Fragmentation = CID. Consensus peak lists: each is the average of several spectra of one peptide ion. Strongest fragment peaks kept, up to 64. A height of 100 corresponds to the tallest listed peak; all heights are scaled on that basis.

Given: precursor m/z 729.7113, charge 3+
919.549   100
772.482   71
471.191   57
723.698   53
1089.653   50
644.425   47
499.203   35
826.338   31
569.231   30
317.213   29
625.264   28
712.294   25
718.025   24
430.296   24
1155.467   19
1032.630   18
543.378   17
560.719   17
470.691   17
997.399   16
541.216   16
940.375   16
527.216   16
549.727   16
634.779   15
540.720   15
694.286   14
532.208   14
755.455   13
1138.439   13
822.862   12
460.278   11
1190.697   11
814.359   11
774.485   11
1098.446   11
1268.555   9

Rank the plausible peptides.
HADFPGSNNGTGLFQTIIGLK
Chance of being right: 99%
Alternatives: nothing close

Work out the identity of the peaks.
- y3, 317.213
- y4, 430.296
- y8(2+), 460.278
- b9(2+), 470.691
- b4, 471.191
- b10(2+), 499.203
- int. PGSNNG, 527.216
- b11-H2O(2+), 540.720
- b11-NH3(2+), 541.216
- y5, 543.378
- b11(2+), 549.727
- b12-H2O(2+), 569.231
- b6, 625.264
- b13(2+), 634.779
- y6, 644.425
- b7-H2O, 694.286
- b7, 712.294
- prec-H2O(3+), 723.698
- y7-NH3, 755.455
- y7, 772.482
- b16(2+), 822.862
- b8, 826.338
- y8, 919.549
- b9, 940.375
- b10, 997.399
- y9, 1032.630
- y10, 1089.653
- b11, 1098.446
- b12-NH3, 1138.439
- b12, 1155.467
- y11, 1190.697
- b13, 1268.555